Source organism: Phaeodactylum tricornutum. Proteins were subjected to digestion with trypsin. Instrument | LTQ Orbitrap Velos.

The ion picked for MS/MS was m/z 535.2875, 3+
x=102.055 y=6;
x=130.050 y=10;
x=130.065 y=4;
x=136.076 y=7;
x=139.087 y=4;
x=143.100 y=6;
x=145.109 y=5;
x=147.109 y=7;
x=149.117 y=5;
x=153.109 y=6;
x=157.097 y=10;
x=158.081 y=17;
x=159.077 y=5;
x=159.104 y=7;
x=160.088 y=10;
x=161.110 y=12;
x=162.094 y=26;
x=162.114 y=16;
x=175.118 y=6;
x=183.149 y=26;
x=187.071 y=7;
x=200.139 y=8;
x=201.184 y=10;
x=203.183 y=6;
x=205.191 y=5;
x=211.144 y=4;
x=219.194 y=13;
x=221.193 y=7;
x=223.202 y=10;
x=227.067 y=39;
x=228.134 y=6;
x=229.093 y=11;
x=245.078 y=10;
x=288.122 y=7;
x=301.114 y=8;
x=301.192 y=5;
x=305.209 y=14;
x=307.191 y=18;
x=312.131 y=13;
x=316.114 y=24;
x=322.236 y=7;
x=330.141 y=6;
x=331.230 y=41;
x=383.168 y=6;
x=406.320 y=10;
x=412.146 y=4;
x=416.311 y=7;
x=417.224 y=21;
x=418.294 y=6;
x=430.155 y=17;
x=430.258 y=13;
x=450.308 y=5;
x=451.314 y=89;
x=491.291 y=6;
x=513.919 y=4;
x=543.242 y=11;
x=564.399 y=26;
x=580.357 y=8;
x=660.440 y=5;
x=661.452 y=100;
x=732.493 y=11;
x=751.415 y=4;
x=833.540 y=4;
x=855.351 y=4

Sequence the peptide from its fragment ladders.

The precursor's neutral mass is 1602.841 Da, given m/z 535.2875 and charge 3+.

y ladder, read from the C-terminal end, beginning with water plus a proton (19.018):
y1 451.314: +432.296 = K(+304.21)
y2 564.399: +113.085 = L/I
y3 661.452: +97.053 = P
y4 732.493: +71.041 = A
y5 833.540: +101.047 = T
From: last y ion; to: whole peptide (MH+); difference: 770.31 = a gap, not read here

The b series is read from the N-terminus and starts from a proton (1.007):
b1 130.050: +129.043 = perhaps E
b2 245.078: +115.028 = D
b3 316.114: +71.036 = A
b4 430.155: +114.041 = N
b5 543.242: +113.087 = L/I

From b 543.242, y 833.540 and the neutral mass: 228.07 = perhaps N + N

The steps fix <gap 129.043>DANL<gap 228.07>TAPLK[+304.2054], where a mass stands for residues that they leave open. Any L could be I.

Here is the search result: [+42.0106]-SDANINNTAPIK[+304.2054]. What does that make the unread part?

[+42.0106]-S accounts for the 129.043 gap (calc. 129.043).
NN accounts for the 228.07 gap (calc. 228.086).
The peptide's calculated mass is 1602.852 Da.

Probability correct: 0.99
Fragment annotation: 451.314 -> y(1)+, 564.399 -> y(2)+, 661.452 -> y(3)+, 331.230 -> y(3)++, 732.493 -> y(4)+, 833.540 -> y(5)+, 430.258 -> y(9)+++, 130.050 -> b(1)+, 245.078 -> b(2)+, 316.114 -> b(3)+, 430.155 -> b(4)+, 543.242 -> b(5)+, 227.067 -> b(2)-H2O+, 412.146 -> b(4)-H2O+, 855.351 -> b(8)-NH3+, 102.055 -> a(1)+, 288.122 -> a(3)+, 159.077 -> int(DA-CO), 183.149 -> int(PI-CO), 187.071 -> int(DA), 200.139 -> int(NI-CO), 211.144 -> int(PI), 228.134 -> int(NI), 229.093 -> int(NN), 301.114 -> int(DAN), 312.131 -> int(NNT-H2O), 330.141 -> int(NNT)